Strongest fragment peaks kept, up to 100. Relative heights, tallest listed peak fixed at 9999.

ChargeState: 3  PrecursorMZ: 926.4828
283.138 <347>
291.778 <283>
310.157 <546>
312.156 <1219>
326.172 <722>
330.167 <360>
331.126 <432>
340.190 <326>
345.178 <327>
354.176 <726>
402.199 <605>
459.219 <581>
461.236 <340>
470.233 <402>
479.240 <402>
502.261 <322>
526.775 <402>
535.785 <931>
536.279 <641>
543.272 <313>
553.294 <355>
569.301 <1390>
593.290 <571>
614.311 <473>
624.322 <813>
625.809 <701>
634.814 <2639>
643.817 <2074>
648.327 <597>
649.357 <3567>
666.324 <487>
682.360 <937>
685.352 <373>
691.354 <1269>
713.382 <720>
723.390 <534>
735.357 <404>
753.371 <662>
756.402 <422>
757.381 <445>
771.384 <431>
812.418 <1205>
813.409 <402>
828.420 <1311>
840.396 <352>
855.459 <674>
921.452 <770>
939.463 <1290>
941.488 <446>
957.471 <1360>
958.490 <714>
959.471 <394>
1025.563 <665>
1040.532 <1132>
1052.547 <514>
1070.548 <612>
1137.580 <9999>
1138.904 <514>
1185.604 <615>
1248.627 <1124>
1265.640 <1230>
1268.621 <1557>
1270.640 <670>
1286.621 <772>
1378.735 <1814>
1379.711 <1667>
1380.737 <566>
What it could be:
1. EVTK[+226.0776]SSVLDTILQPDLYPELYK (prob. 90%)
Mass error: +0.8 ppm; Share of listed intensity explained: 68%; Measured neutral mass: 2776.427 Da
Marked peaks: 1137.580: y9, 649.357: y5, 634.814: b10-H2O^2, 643.817: b10^2, 1378.735: y11, 1268.621: b10-H2O, 569.301: y9^2, 957.471: b7, 939.463: b7-H2O, 691.354: b11-H2O^2, 1265.640: y10, 312.156: b3-H2O, 812.418: y6, 1040.532: y8, 1248.627: y10-NH3, 535.785: b8^2, 624.322: y10-H2O^2, 1286.621: b10, 326.172: int(PDL), 753.371: b5-H2O, 1185.604: b9, 1070.548: b8, 593.290: b9^2, 1052.547: b8-H2O, 666.324: b4-H2O, 771.384: b5, 479.240: b7^2, 526.775: b8-H2O^2, 470.233: b7-H2O^2, 330.167: b3, 840.396: b6-H2O, 340.190: int(PEL)

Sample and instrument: Species sampled: Myxococcus xanthus. Recorded for this sample: material: cells; treatment: biotin 100 µM and cephalexin 35 µg/ml; time: 4 h; medium: 1% CTT liquid medium; extract: streptavidin enrichment of biotinylated proteins, on-bead tryptic digest. The protein sample was treated with trypsin for digestion. Fragmentation: HCD; instrument: Orbitrap Exploris 480.